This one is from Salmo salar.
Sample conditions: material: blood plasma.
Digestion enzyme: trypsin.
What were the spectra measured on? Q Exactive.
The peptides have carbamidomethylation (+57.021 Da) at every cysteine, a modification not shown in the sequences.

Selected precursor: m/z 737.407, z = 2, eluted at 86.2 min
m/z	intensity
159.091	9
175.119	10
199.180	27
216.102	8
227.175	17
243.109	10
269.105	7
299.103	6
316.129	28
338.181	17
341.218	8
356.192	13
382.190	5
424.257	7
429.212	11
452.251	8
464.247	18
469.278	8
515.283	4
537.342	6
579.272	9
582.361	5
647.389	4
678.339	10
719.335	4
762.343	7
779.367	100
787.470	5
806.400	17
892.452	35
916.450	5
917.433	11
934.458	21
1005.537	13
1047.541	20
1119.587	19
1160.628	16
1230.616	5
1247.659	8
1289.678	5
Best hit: LLQNLLPNTEYR
P(correct): 99%
Modified residues: none; Explained intensity: 55%; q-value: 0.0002; Observed mass: 1472.799 Da; Termini: one end was not made by the enzyme; Stretches of unproven order: P7-E10
Fragment annotation: y6 at 779.367; y7 at 892.452; a2 at 199.180; y9 at 1119.587; y2 at 338.181; b2 at 227.175; y8 at 1005.537; internal-LQN at 356.192; y1 at 175.119; internal-QN at 243.109; b4-NH3 at 452.251; internal-NLL at 341.218; b4 at 469.278; y6-NH3 at 762.343; b5 at 582.361; y10-NH3 at 1230.616